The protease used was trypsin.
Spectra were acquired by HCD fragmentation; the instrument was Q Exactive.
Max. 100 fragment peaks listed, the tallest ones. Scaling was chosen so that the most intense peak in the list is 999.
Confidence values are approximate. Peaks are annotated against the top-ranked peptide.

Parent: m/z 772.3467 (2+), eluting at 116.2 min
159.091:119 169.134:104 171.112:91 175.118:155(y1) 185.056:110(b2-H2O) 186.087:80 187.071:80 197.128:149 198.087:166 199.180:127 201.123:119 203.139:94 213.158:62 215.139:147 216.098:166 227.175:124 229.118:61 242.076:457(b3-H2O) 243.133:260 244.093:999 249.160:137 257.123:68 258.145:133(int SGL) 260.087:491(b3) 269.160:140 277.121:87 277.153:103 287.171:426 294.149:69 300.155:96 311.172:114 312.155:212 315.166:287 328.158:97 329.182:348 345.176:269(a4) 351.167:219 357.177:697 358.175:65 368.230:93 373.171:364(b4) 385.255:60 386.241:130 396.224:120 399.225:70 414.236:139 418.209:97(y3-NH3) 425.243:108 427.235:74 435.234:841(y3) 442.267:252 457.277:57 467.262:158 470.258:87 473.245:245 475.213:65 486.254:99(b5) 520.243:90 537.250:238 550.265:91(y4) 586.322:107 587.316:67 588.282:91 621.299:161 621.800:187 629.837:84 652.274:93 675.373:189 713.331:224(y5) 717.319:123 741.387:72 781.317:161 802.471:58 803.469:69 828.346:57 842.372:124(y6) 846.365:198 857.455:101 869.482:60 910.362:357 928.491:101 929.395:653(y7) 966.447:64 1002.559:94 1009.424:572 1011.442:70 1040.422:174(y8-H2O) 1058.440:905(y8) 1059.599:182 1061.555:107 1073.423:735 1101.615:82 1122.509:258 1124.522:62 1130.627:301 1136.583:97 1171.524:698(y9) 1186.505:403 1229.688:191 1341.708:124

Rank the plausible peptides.
DSGLLESEYDPYR
Confidence: 99%
Close rivals: none

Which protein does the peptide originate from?
3-oxoacyl-[acyl-carrier-protein] synthase 2 (fabF, O67612), residues 89 to 101.

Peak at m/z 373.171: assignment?
The identity of the m/z 373.171 peak is b4: the first 4 residues (DSGL), charge 1+.